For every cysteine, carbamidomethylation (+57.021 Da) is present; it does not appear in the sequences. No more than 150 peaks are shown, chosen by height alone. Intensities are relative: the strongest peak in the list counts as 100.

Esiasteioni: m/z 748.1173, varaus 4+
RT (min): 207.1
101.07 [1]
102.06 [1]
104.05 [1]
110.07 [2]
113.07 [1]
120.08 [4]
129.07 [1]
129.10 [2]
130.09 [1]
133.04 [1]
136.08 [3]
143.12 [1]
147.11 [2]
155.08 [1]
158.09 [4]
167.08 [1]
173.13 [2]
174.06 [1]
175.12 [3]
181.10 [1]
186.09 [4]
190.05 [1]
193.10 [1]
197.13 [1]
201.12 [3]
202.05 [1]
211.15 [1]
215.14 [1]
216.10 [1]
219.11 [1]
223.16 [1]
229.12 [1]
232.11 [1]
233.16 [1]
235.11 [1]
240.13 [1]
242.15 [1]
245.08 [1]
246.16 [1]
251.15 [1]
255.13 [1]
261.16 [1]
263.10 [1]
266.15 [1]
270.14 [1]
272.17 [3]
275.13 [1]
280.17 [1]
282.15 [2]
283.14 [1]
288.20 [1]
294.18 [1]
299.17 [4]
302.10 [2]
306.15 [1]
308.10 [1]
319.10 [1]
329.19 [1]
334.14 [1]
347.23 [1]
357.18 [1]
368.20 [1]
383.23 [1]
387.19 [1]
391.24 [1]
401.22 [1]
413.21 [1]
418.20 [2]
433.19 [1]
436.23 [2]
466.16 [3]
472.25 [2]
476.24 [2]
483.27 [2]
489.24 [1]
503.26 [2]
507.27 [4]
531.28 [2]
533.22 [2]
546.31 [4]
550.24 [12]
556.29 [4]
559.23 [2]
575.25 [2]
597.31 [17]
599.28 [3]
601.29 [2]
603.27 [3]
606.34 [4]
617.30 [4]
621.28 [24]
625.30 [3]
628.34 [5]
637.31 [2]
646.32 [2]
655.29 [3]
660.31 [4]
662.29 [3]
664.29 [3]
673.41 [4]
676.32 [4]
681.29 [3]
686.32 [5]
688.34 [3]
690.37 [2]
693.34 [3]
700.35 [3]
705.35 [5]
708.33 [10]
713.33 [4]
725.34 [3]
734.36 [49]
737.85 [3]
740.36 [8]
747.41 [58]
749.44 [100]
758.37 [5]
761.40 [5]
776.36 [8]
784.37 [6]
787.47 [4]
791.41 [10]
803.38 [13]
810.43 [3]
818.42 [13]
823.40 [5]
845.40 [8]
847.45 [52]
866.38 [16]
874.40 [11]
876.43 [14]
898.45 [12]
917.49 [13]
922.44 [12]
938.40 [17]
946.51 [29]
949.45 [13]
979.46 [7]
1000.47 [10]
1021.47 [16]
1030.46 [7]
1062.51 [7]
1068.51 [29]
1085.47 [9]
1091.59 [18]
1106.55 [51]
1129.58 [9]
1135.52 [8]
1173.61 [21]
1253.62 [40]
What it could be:
- NALSAFLHHTGTENDKFCVILATNCR (secure)
Modifications: only the fixed ones
Elemental formula: C128H201N39O40S2
Theoretical neutral mass: 2988.4334 Da
Error: +2.2 ppm
Intensity explained: 36%
Cleavages seen: 13 of 25
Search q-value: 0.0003
Protein match: ATPase, AAA family domain-containing protein (BN1205_062690, B6KM09)
Residues: 428-453
Protein's organism: Toxoplasma gondii
Explained peaks: 102.06: imm E | 110.07: imm H | 120.08: imm F | 133.04: imm C(cam) | 158.09: a2 | 173.13: internal-LS-CO | 175.12: y1 | 186.09: b2 | 201.12: internal-LS | 216.10: internal-TN | 219.11: internal-AF | 233.16: internal-FL-CO | 261.16: internal-FL | 275.13: internal-HH | 282.15: b3-NH3 | 299.17: b3 | 306.15: internal-SAF | 308.10: internal-FC | 368.20: b4-H2O | 533.22: y4-NH3 | 550.24: y4 | 603.27: y5-H2O | 617.30: b12-NH3^2+ | 621.28: y5 | 734.36: y6 | 740.36: y12-NH3^2+ | 758.37: y19^3+ | 847.45: y7 | 946.51: y8 | 949.45: y16^2+ | 1068.51: y18^2+ | 1106.55: y9 | 1253.62: y10

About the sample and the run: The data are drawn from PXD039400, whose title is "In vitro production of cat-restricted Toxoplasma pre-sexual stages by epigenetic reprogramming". Species in the dataset: Homo sapiens and Toxoplasma gondii RH. Sample conditions: strain: RH AP2XII-1 mAID / AP2XI-2 mAID; material: infected human foreskin fibroblast cells; genotype: AP2XII-1 and AP2XI-2 conditional double knockdown (auxin-inducible degron); treatment: indole-3-acetic acid (AP2 depletion); time: 48 h; medium: DMEM with 10% fetal bovine serum. Digestion protease: trypsin. The mass spectrometer was Q Exactive HF.